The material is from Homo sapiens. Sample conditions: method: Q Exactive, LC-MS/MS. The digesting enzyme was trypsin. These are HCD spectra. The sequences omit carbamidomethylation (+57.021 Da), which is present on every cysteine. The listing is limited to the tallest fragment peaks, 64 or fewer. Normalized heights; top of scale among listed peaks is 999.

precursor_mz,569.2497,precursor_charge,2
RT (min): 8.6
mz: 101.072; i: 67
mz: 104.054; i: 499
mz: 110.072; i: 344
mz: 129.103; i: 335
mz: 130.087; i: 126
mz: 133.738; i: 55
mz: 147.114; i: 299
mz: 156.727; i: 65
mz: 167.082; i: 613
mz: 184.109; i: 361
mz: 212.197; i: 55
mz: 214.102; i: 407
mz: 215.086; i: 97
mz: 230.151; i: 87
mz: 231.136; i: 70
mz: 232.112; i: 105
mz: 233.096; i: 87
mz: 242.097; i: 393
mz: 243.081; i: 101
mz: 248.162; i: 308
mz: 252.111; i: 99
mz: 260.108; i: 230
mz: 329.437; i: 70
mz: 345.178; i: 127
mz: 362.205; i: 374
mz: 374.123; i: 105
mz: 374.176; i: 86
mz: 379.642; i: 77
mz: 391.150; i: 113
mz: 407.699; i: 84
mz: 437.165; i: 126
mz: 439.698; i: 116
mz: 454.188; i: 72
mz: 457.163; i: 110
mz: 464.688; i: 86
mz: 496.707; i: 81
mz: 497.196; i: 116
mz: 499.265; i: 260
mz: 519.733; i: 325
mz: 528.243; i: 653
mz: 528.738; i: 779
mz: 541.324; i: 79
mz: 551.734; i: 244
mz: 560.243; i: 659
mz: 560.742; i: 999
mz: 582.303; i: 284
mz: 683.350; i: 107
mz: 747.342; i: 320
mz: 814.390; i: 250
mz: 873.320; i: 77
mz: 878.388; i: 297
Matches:
1) QMMTM[+15.9949]HNTK	99%
Modifications: oxidation on M5 | Formula: C44H76N14O15S3 | Error: +6.3 ppm | From protein: ATP synthase F(0) complex subunit a (MT-ATP6, P00846) | Taxon: Homo sapiens | Observed mass: 1136.485 Da
Peaks accounted for: y1 +K (147.114), y2 +T (248.162), y3 +N (362.205), y4 +H (499.265), y6 +TM[+15.9949] (747.342), y6^2 (374.176), y7 +M (878.388), y7^2 (439.698), b2 +QM (260.108), b3 +M (391.150), y1-18 (129.103), y1-17 (130.087), y2-18 (230.151), y2-17 (231.136), y3-17 (345.178), y5-64 (582.303), y6-64 (683.350), y7-64 (814.390), y7-64^2 (407.699), y8-17^2 (496.707), b2-18 (242.097), b2-17 (243.081), b3-17 (374.123), b6-18^2 (379.642), b7-17 (873.320), a1 (101.072), a2 (232.112), parent-18^2 (560.243), parent-17^2 (560.742), internal-MT-18 (215.086), internal-MT (233.096), internal-HN (252.111), M immonium (104.054), H immonium (110.072)